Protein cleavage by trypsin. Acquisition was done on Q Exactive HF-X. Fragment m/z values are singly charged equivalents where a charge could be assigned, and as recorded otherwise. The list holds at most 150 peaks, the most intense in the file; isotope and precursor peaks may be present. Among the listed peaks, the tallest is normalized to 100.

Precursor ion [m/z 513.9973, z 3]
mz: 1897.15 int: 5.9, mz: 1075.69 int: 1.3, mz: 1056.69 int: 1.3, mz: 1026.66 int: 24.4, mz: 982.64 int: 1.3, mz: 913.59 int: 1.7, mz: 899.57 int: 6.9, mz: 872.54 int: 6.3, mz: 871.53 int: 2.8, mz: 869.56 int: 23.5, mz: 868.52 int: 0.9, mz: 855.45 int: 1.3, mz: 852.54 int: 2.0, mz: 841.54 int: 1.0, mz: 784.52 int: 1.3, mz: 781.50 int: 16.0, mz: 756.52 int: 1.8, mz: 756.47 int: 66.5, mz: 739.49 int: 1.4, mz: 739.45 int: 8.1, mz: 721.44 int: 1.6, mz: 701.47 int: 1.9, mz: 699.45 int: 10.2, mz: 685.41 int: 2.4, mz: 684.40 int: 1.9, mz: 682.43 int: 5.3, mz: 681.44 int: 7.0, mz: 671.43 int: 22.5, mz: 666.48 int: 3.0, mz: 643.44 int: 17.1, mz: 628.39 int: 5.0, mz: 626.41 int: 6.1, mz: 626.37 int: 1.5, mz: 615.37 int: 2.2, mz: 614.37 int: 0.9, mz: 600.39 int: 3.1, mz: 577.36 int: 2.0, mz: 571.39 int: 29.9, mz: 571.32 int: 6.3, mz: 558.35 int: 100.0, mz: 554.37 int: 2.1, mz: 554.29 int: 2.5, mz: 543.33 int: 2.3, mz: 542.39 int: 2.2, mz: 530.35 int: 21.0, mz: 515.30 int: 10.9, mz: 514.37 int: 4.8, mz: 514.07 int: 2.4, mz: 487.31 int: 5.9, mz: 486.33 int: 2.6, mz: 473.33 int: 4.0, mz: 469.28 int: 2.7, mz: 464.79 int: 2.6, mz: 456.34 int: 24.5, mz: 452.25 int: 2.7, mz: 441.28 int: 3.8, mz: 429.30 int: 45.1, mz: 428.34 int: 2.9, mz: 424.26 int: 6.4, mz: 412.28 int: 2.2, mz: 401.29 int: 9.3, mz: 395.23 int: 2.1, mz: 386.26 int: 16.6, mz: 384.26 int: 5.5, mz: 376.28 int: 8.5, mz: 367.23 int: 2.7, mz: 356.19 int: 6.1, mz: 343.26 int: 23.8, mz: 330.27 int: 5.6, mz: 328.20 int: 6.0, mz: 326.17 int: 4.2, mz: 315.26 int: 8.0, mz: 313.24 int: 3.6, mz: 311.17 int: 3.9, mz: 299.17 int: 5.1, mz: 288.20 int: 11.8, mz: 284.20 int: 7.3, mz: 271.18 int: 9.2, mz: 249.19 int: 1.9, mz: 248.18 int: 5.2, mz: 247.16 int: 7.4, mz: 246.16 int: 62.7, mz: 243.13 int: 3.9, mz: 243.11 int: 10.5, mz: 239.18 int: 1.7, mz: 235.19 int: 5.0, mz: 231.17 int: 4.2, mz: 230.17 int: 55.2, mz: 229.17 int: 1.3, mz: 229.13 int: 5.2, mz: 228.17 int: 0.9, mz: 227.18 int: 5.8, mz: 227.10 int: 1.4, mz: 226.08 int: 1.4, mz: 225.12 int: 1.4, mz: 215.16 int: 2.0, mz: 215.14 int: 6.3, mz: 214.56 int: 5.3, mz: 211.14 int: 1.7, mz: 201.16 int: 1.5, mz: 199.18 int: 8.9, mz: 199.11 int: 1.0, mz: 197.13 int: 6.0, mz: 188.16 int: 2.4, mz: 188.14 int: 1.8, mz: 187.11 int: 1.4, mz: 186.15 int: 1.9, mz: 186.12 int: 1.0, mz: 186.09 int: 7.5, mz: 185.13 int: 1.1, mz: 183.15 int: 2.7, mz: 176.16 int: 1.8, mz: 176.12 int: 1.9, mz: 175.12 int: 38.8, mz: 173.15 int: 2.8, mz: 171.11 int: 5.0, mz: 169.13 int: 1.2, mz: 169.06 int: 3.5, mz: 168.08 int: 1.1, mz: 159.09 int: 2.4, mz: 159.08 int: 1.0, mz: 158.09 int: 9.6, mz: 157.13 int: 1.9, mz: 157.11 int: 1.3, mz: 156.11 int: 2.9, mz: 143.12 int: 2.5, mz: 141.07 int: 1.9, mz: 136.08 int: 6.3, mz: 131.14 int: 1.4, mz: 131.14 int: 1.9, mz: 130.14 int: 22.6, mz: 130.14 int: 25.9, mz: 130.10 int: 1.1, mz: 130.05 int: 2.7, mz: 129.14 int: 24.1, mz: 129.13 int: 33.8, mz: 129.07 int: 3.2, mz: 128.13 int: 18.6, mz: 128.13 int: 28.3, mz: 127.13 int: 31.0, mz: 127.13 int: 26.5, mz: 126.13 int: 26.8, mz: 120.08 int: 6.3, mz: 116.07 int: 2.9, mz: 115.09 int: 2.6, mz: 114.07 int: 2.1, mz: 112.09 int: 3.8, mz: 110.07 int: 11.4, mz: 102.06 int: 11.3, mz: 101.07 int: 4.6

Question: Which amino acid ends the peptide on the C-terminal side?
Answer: That is arginine (R).

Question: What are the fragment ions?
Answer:
y1+ +R: 175.12
y2+ +L: 288.20
y3+ +L: 401.29
y5+ +GL: 571.39
y6+ +Q: 699.45
y7+ +G: 756.47
y8+ +L: 869.56
y9+ +L: 982.64
b2+ +AK[TMT6plex]: 429.30
b2++: 215.16
b3+ +E: 558.35
b4+ +L: 671.43
b5+ +L: 784.52
b6+ +G: 841.54
y1-H2O+: 157.11
y1-NH3+: 158.09
y2-NH3+: 271.18
y3-NH3+: 384.26
y5-NH3+: 554.37
y6-NH3+: 682.43
y7-NH3+: 739.45
y8-NH3+: 852.54
b2-NH3+: 412.28
a3+: 530.35
a4+: 643.44
a5+: 756.52
internal-LG-CO: 143.12
internal-LG: 171.11
internal-GQ: 186.09
internal-LL-CO: 199.18
internal-EL-CO: 215.14
internal-EL-H2O: 225.12
internal-LL: 227.18
internal-GQG: 243.11
internal-EL: 243.13
internal-LLG: 284.20
internal-LGQ: 299.17
internal-LGQG: 356.19
internal-K[TMT6plex]E: 487.31
internal-K[TMT6plex]EL: 600.39
imm. Q: 101.07
imm. E: 102.06
imm. R-NH3: 112.09
whole tag: 230.17
tag reporter: 126.13
tag reporter: 127.13
tag reporter: 127.13
tag reporter: 128.13
tag reporter: 128.13
tag reporter: 129.13
tag reporter: 129.14
tag reporter: 130.14
tag reporter: 130.14
tag reporter: 131.14
tag reporter: 131.14
y1+ M+1: 176.12
whole tag M+1: 231.17

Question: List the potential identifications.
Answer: AK[TMT6plex]ELLGQGLLLR (secure, 99%)

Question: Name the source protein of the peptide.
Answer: Eukaryotic translation initiation factor 3 subunit C-like protein (EIF3CL, B5ME19), residues 643 to 654 (other genes whose proteins hold it: 1).

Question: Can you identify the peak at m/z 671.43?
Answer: Ion b4+ is the peak at m/z 671.43: the first 4 residues (AKEL), charge 1+.

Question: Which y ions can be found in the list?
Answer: y1, y2, y3, y5, y6, y7, y8 and y9.